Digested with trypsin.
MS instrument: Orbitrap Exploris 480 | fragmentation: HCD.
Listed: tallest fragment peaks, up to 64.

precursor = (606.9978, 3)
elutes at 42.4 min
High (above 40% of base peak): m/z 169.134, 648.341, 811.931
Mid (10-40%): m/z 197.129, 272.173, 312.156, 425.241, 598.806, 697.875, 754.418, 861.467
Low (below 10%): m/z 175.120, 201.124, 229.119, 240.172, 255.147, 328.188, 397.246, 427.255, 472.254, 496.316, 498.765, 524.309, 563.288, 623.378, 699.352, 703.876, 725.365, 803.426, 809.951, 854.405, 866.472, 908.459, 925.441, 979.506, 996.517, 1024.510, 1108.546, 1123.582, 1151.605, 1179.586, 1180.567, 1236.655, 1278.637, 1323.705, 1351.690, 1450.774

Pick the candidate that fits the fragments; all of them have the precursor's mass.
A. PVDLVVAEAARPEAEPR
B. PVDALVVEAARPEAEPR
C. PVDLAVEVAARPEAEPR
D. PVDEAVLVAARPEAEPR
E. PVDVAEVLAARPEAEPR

Option A. Count the b and y ions that match: 17 for A, 12 for B, 13 for C, 10 for D and 10 for E.

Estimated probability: 99%
Interpreted peaks: 169.134 = a2, 175.120 = y1, 197.129 = b2, 201.124 = int DL-CO, 229.119 = int DL, 255.147 = y2-NH3, 272.173 = y2, 312.156 = b3, 328.188 = int VDL, 397.246 = a4, 425.241 = b4, 427.255 = int VDLV, 472.254 = y4, 496.316 = a5, 498.765 = y9^2+, 524.309 = b5, 563.288 = y10^2+, 598.806 = y11^2+, 623.378 = b6, 648.341 = y12^2+, 697.875 = y13^2+, 754.418 = y14^2+, 811.931 = y15^2+, 861.467 = y16^2+, 908.459 = y8-NH3, 979.506 = y9-NH3, 996.517 = y9, 1108.546 = y10-NH3, 1179.586 = y11-NH3, 1278.637 = y12-NH3